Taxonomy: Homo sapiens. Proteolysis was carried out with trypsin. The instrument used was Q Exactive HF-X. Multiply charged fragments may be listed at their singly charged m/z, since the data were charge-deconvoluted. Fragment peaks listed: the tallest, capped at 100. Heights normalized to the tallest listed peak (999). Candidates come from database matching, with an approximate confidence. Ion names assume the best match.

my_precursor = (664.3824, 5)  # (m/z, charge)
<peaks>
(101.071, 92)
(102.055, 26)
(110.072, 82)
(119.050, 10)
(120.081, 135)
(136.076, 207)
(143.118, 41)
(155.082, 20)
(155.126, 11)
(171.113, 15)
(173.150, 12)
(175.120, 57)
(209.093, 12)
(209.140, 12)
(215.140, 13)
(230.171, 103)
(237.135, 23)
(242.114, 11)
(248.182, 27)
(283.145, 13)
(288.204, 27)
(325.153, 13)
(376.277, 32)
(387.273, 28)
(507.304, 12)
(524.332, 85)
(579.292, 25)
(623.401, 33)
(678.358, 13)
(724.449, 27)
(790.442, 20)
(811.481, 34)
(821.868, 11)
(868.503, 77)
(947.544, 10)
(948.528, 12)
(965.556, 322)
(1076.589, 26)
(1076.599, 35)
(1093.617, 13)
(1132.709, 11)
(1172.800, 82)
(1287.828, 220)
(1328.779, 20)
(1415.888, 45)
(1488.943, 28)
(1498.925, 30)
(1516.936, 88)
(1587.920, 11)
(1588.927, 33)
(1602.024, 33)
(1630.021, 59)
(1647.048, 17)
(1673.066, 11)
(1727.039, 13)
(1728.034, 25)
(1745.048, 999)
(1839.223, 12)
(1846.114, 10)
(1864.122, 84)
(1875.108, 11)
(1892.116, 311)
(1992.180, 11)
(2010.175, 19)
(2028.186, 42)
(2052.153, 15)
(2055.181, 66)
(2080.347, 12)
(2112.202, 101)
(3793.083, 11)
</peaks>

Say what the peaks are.
  175.120 y1+ +R
  288.204 y2+ +L
  387.273 y3+ +V
  524.332 y4+ +H
  623.401 y5+ +V
  724.449 y6+ +T
  811.481 y7+ +S
  868.503 y8+ +G
  965.556 y9+ +P
  1093.617 y10+ +Q
  1172.800 b4+
  1287.828 b5+ +D
  1415.888 b6+ +Q
  1516.936 b7+ +T
  1630.021 b8+ +L
  1745.048 b9+ +D
  1892.116 b10+ +F
  2055.181 b11+ +Y
  2112.202 b12+ +G
  507.304 y4-NH3+
  947.544 y9-H2O+
  948.528 y9-NH3+
  1076.589 y10-NH3+
  1498.925 b7-H2O+
  1727.039 b9-H2O+
  1728.034 b9-NH3+
  1488.943 a7+
  1602.024 a8+
  1864.122 a10+
  143.118 internal GI-CO
  155.082 internal PG
  171.113 internal GI
  209.140 internal VH-CO
  215.140 internal TL
  237.135 internal VH
  242.114 internal PGS
  579.292 internal PGSTVH
  101.071 imm(Q)
  110.072 imm(H)
  120.081 imm(F)
  136.076 imm(Y)
  230.171 whole tag

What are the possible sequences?
(tmt)-K(tmt)LK(tmt)DDQTLDFYGIQPGSTVHVLR
Confidence: very strong

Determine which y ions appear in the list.
y1, y2, y3, y4, y5, y6, y7, y8, y9 and y10.